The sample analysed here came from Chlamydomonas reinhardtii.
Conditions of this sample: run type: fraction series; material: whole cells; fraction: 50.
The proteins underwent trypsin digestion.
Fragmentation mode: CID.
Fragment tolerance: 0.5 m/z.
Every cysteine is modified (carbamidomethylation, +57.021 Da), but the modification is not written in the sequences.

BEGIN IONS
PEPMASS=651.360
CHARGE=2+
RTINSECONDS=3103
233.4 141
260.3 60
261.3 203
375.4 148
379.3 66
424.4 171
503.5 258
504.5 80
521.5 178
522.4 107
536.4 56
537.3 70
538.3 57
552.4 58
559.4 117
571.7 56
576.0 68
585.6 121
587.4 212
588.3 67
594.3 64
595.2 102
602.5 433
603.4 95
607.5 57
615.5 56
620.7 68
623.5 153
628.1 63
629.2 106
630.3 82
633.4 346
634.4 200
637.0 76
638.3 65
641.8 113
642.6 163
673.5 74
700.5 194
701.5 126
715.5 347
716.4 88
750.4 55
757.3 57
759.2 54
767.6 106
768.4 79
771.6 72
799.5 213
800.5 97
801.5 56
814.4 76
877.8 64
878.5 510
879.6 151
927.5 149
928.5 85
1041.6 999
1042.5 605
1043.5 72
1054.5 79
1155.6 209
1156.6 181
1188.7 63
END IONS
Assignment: IFYYLVQDIK
Conf.: secure
Formula: C65H96N12O16
Theoretical neutral mass: 1300.7067 Da
Matched intensity: 62%
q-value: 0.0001
Residues whose order the peaks leave open: none
Annotation: a2 at 233.4, y2 at 260.3, b2 at 261.3, y3 at 375.4, b3 at 424.4, y4 at 503.5, y4 13C at 504.5, y8^2 at 521.5, a4 at 559.4, b4 at 587.4, b4 13C at 588.3, y9^2 at 595.2, y5 at 602.5, y5 13C at 603.4, precursor-18^2 at 642.6, b5 at 700.5, y6 at 715.5, y6 13C at 716.4, a6 at 771.6, b6 at 799.5, b6 13C at 800.5, y7 at 878.5, y7 13C at 879.6, b7 at 927.5, b7 13C at 928.5, y8 at 1041.6, b9 at 1155.6, b9 13C at 1156.6, y9 at 1188.7